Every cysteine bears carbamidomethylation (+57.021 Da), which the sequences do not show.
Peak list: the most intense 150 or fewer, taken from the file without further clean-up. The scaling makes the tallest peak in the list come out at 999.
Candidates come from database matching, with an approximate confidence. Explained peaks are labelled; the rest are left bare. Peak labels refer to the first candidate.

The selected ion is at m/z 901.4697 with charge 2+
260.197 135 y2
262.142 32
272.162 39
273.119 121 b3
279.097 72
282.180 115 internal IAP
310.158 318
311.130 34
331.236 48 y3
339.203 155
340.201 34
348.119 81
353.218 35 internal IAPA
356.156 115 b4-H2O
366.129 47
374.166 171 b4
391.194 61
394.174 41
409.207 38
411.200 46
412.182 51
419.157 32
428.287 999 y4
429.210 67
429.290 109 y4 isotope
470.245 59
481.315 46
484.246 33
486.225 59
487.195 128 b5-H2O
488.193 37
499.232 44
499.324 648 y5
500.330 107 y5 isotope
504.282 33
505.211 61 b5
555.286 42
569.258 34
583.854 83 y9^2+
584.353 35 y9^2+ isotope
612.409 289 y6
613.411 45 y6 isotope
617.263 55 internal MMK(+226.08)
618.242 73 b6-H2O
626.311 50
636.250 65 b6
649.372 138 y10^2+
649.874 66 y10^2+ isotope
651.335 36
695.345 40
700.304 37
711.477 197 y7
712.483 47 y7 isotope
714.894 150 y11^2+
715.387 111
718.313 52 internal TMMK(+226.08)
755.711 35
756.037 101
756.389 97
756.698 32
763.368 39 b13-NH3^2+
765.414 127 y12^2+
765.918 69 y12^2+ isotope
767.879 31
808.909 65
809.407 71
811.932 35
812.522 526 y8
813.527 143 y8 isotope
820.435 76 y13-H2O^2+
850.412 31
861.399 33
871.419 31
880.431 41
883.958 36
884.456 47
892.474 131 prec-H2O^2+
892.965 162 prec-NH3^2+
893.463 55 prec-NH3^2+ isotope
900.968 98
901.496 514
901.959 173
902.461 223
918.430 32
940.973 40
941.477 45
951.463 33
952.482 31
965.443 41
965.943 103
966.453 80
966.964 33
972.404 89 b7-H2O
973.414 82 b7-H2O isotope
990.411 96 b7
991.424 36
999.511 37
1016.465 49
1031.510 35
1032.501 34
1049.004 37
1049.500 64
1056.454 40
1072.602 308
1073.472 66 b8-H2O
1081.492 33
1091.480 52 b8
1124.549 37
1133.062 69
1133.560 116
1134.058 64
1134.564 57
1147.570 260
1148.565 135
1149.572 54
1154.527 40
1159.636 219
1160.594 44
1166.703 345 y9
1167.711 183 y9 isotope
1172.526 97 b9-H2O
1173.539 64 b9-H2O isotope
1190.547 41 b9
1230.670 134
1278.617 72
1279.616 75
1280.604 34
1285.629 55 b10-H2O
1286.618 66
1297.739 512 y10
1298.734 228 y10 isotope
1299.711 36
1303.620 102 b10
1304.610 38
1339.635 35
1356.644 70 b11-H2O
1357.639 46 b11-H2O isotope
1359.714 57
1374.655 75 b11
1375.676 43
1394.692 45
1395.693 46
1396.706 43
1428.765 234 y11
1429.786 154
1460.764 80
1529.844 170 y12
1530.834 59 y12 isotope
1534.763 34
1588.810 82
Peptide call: SGQTMMK(+226.08)TVIAPALK 90%
Modifications: biotinylation on K7
Chemical formula: C78H136N20O22S3
Theoretical neutral mass: 1800.9300 Da
Mass error: -2.9 ppm
Bonds covered: 11 of 14
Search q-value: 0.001
Protein: Inositol-3-phosphate synthase (BHS09_02200, A0AAE6FVG2)
Position in protein: 247-261

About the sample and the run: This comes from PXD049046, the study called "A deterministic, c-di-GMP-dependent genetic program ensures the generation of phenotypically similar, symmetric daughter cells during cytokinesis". The sample was prepared from Myxococcus xanthus. The sample: material: cells; treatment: biotin 100 µM and cephalexin 35 µg/ml; time: 4 h; medium: 1% CTT liquid medium; extract: streptavidin enrichment of biotinylated proteins, on-bead tryptic digest. The proteins were cleaved with trypsin. Acquisition: HCD on Orbitrap Exploris 480.